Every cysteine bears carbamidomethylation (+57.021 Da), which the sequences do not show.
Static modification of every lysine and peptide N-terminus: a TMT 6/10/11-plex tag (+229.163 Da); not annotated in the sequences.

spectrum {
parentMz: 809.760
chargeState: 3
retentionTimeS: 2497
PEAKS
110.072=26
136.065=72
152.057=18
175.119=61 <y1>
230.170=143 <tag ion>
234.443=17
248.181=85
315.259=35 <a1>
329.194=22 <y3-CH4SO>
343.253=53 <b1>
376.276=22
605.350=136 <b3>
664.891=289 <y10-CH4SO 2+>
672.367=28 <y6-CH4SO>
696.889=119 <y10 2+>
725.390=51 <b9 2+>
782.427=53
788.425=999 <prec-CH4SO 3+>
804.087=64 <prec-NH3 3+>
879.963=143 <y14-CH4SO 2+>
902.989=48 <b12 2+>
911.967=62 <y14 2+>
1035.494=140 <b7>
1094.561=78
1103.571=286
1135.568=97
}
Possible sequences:
#1 LFDSNNDGKLELTEM[Oxidation]AR (prob. 90%)
Modified residues: oxidation on M15 | Calculated monoisotopic mass: 2426.2517 Da | Source protein: Calbindin (CALB1, P05937) | Protein positions: 153-169 | Residues whose order the peaks leave open: F2-D3, S4-D7, G8-K9, L10-L12, T13-A16

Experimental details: Sample source (organism): Homo sapiens. The study compares two structurally related multi-kinase inhibitors, foretinib and cabozantinib, in lung cancer cells to explain their different anticancer activity. This dataset holds IMAC phosphoproteomics of H1155 cells treated with either drug or DMSO in duplicate, with all six samples combined in one TMT 6-plex pool and split into fractions. Recorded for this sample: strain: NCI-H1155; material: cells; health: lung cancer cell line; dose: 1 µM; time: 3 h; extract: IMAC phosphopeptide enrichment; tmt channels: DMSO vehicle, foretinib, cabozantinib (duplicates each). Proteins were digested with trypsin. Acquisition instrument: Q Exactive.